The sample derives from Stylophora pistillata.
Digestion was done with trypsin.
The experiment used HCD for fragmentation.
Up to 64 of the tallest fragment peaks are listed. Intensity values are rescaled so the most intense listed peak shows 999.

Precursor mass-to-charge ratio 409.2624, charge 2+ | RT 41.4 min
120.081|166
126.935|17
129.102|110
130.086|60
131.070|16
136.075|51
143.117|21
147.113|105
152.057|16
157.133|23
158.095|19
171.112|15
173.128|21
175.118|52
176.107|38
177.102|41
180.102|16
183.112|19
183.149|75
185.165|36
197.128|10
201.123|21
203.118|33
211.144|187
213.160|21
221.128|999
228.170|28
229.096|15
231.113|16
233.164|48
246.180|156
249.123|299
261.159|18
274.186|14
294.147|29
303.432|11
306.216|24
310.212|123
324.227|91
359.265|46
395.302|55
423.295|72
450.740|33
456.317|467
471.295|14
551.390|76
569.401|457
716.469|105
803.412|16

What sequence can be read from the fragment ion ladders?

Precursor m/z 409.2624 at 2+ works out to 816.510 Da neutral mass.

y series | from C-terminus | start H2O + H+ (19.018):
y1 147.113: +128.095 = K
y2 246.180: +99.067 = V
y3 359.265: +113.085 = L/I
y4 456.317: +97.052 = P
y5 569.401: +113.084 = L/I
y6 716.469: +147.068 = F
MH+ - last y ion: 101.05 = T

The peptide in the match is TFLPLVK, at 816.511 Da by calculation. The masses do not tell L from I, so that choice is not read from the ladders.

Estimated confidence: secure
Fragment assignments: 120.08: imm F, 129.10: y_1-H2O+, 130.09: y_1-NH3+, 147.11: y_1+, 183.15: int. LP-CO, 185.17: int. LV-CO, 211.14: int. LP, 213.16: int. LV, 221.13: a_2+, 228.17: y_2-H2O+, 231.11: b_2-H2O+, 233.16: int. FL-CO, 246.18: y_2+, 249.12: b_2+, 261.16: int. FL, 310.21: int. PLV, 324.23: int. LPL, 359.27: y_3+, 423.30: int. LPLV, 456.32: y_4+, 471.30: int. FLPL, 569.40: y_5+, 716.47: y_6+